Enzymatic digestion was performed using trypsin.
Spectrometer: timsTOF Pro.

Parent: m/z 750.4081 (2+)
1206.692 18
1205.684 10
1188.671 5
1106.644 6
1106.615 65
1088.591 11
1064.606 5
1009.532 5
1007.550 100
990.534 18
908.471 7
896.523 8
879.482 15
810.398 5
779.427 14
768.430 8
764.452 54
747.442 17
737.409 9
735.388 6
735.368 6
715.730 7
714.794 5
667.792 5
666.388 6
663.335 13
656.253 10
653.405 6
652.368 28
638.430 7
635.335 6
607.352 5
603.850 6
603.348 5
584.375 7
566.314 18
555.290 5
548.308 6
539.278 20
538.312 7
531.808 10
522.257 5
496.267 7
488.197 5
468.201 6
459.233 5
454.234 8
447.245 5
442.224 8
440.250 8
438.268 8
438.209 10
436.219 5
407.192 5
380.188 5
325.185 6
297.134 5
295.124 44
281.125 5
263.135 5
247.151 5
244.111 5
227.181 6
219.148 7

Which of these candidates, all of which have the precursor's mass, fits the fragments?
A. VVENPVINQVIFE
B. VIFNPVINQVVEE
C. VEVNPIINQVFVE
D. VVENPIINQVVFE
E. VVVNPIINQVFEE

VVENPIINQVVFE, listed as D.

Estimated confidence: 99%
Annotated peaks: 295.12: y2; 325.19: int(NPI); 438.27: int(NPII); 442.22: b4; 522.26: b5-NH3; 539.28: b5; 635.34: b6-NH3; 652.37: b6; 735.37: y6; 747.44: b7-H2O; 879.48: b8; 990.53: b9-NH3; 1007.55: b9; 1088.59: b10-H2O; 1106.62: b10; 1188.67: b11-NH3; 1205.68: b11